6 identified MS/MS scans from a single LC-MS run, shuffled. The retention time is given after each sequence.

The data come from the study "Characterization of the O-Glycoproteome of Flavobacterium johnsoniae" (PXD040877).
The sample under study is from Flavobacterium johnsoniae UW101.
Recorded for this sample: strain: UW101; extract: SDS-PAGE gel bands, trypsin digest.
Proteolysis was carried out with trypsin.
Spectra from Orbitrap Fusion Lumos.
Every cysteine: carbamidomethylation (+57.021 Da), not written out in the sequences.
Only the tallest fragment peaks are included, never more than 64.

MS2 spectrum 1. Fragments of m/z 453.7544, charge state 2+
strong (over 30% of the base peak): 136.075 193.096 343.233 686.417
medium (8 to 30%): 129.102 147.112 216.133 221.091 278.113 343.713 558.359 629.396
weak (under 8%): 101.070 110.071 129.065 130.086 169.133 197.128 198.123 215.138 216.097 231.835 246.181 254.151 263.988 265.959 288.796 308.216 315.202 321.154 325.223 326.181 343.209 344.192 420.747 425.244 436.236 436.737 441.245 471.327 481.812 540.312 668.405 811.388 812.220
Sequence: GYGASKPVK
How sure: very high
Assigned peaks: y1 = 147.112; y2 = 246.181; y3 = 343.233; y4 = 471.327; y5 = 558.359; y6 = 629.396; y6²⁺ = 315.202; y7 = 686.417; y7²⁺ = 343.713; y8²⁺ = 425.244; b2 = 221.091; b3 = 278.113; y1-H2O = 129.102; y1-NH3 = 130.086; y3-H2O = 325.223; y7-H2O = 668.405; a2 = 193.096; int. GA-CO = 101.070; int. GA = 129.065; int. PV-CO = 169.133; int. PV = 197.128; int. SK-H2O = 198.123; int. GAS = 216.097; int. SK = 216.133; int. GASK = 344.192; Y immonium = 136.075
Elution time: 18.5 minutes

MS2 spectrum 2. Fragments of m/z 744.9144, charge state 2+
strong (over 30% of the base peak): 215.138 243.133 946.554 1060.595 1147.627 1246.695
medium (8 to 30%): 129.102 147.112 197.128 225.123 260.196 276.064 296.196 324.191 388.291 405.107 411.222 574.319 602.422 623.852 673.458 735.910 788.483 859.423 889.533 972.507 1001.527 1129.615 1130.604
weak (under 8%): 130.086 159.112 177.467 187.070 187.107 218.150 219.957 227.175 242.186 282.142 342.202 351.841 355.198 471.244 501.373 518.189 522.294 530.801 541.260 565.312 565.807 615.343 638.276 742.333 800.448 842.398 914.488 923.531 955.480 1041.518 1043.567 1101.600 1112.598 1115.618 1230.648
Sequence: ELVSNGTDATLKLK
How sure: very high
Assigned peaks: y1 = 147.112; y2 = 260.196; y3 = 388.291; y4 = 501.373; y5 = 602.422; y6 = 673.458; y7 = 788.483; y8 = 889.533; y9 = 946.554; y10 = 1060.595; y10²⁺ = 530.801; y11 = 1147.627; y11²⁺ = 574.319; y12 = 1246.695; y12²⁺ = 623.852; b2 = 243.133; b3 = 342.202; y1-H2O = 129.102; y1-NH3 = 130.086; y2-H2O = 242.186; y10-NH3 = 1043.567; y11-H2O = 1129.615; y11-NH3 = 1130.604; y11-H2O²⁺ = 565.312; y11-NH3²⁺ = 565.807; y12-NH3²⁺ = 615.343; b2-H2O = 225.123; b3-H2O = 324.191; b4-H2O = 411.222; a2 = 215.138; p-H2O²⁺ = 735.910; int. VS-CO = 159.112; int. DA = 187.070; int. VS = 187.107
Likely also present: CDEILLNENNQK, 2+, precursor 745.35. Ions: b2 = 276.064; b3 = 405.107; b4 = 518.189; y7 = 859.423; y8 = 972.507
Elution time: 30.6 minutes

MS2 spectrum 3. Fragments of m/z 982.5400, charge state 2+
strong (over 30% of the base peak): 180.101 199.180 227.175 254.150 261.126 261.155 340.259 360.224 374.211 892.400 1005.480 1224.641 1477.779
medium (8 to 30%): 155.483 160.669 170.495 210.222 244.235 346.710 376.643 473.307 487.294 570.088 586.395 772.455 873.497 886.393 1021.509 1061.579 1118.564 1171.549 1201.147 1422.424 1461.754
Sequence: LLLM[Oxidation]PGVYSTTGEIIVNK
How sure: very high
Assigned peaks: y2 = 261.155; y3 = 360.224; y4 = 473.307; y5 = 586.395; y7 = 772.455; y8 = 873.497; y10 = 1061.579; y11 = 1224.641; y14 = 1477.779; b2 = 227.175; b3 = 340.259; b4 = 487.294; a2 = 199.180; int. PGV = 254.150; int. LM[Oxidation] = 261.126; int. LLM[Oxidation] = 374.211
Elution time: 44.9 minutes

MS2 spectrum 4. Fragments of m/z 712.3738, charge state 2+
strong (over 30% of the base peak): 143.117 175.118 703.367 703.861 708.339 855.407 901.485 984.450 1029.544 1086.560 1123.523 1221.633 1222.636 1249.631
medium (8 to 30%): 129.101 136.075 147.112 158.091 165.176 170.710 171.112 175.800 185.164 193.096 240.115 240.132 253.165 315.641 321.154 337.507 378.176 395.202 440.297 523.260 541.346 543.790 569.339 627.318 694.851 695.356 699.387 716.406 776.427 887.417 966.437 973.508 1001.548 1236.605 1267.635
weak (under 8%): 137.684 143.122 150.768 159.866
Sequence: GLIREFGQQGYR
How sure: very high
Assigned peaks: y1 = 175.118; y3 = 395.202; y4 = 523.260; y6 = 708.339; y7 = 855.407; y8 = 984.450; y10²⁺ = 627.318; b2 = 171.112; b4 = 440.297; b5 = 569.339; b6 = 716.406; b8 = 901.485; b9 = 1029.544; b10 = 1086.560; b10²⁺ = 543.790; b11 = 1249.631; y1-NH3 = 158.091; y2-NH3 = 321.154; y3-NH3 = 378.176; y8-H2O = 966.437; y9-NH3 = 1123.523; y10-NH3 = 1236.605; b6-NH3 = 699.387; a2 = 143.117; a5 = 541.346; a9 = 1001.548; a11 = 1221.633; p-H2O²⁺ = 703.367; p-NH3²⁺ = 703.861; Y immonium = 136.075; a11 isotope = 1222.636
Elution time: 29.8 minutes

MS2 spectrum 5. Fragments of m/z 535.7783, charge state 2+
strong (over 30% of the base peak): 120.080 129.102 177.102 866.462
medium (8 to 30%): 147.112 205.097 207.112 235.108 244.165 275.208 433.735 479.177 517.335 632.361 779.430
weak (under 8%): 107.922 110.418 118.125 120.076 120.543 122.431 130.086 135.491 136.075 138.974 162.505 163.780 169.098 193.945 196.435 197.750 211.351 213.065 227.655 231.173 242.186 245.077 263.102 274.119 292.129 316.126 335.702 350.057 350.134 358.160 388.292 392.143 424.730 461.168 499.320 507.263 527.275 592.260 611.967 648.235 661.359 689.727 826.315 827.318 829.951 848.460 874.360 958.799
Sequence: GFSFDEIKK
How sure: very high
Assigned peaks: y1 = 147.112; y2 = 275.208; y3 = 388.292; y4 = 517.335; y5 = 632.361; y6 = 779.430; y7 = 866.462; y7²⁺ = 433.735; b2 = 205.097; b3 = 292.129; y1-H2O = 129.102; y1-NH3 = 130.086; y4-H2O = 499.320; y7-H2O²⁺ = 424.730; b3-H2O = 274.119; a2 = 177.102; int. FS-CO = 207.112; int. FS = 235.108; int. IK = 242.186; int. DE = 245.077; int. FD = 263.102; int. SFD = 350.134; int. DEI = 358.160; int. FDE = 392.143; int. SFDE = 479.177; F immonium = 120.080
Elution time: 30.7 minutes

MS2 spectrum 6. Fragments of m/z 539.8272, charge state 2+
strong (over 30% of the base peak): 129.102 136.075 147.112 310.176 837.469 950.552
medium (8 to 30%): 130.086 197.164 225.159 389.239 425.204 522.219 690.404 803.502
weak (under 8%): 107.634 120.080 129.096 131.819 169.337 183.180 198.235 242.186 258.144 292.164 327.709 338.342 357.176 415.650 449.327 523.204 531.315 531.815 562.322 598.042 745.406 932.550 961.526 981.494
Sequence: KLFSTLLEK
How sure: very high
Assigned peaks: y1 = 147.112; y3 = 389.239; y6 = 690.404; y7 = 837.469; y8 = 950.552; b2 = 242.186; b7 = 803.502; b8 = 932.550; y1-H2O = 129.102; y1-NH3 = 130.086; y2-H2O = 258.144; b2-NH3 = 225.159; p-NH3²⁺ = 531.315; F immonium = 120.080; p-NH3²⁺ isotope = 531.815
Elution time: 32.8 minutes